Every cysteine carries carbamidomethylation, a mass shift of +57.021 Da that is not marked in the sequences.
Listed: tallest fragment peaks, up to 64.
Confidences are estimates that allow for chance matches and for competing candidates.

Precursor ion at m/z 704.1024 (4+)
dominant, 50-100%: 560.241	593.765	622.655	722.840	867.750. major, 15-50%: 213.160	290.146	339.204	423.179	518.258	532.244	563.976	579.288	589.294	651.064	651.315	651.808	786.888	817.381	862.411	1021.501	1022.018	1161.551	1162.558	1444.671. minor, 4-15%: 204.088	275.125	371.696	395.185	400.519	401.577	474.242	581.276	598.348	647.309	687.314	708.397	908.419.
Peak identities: {"213.160": "b2", "290.146": "y2", "339.204": "int. PIQ", "423.179": "int. PGMH", "518.258": "y4", "560.241": "int. PGMHH", "581.276": "y10(2+)", "589.294": "y5", "651.064": "y23(4+)", "651.315": "y23(4+) M+1", "722.840": "y13(2+)", "786.888": "y14(2+)", "817.381": "y7", "867.750": "y23(3+)", "1021.501": "y18(2+)", "1161.551": "y10", "1162.558": "y10 M+1", "1444.671": "y13"}
ID: VLPGMHHPIQMKPADSEKNNAVEDR
Match confidence: 0.90
Precursor error: +2.0 ppm
Matched intensity: 59%
Backbone bonds with an ion: 9 of 24
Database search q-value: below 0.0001
Source protein: CUGBP Elav-like family member 1 (Celf1, P28659)
Position in protein: 84-108
Order not fixed by the main ion series: V1-L2, P3-H7, P8-M11, P13-D15, S16-K18, V22-E23, D24-R25

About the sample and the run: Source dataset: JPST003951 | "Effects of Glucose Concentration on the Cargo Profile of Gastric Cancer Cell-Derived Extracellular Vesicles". The sample was sourced from Mus musculus. Sample conditions: strain: GAN-KP gastric cancer cells; material: extracellular vesicles from conditioned medium. The protein sample was treated with trypsin for digestion. These spectra were measured on Q Exactive.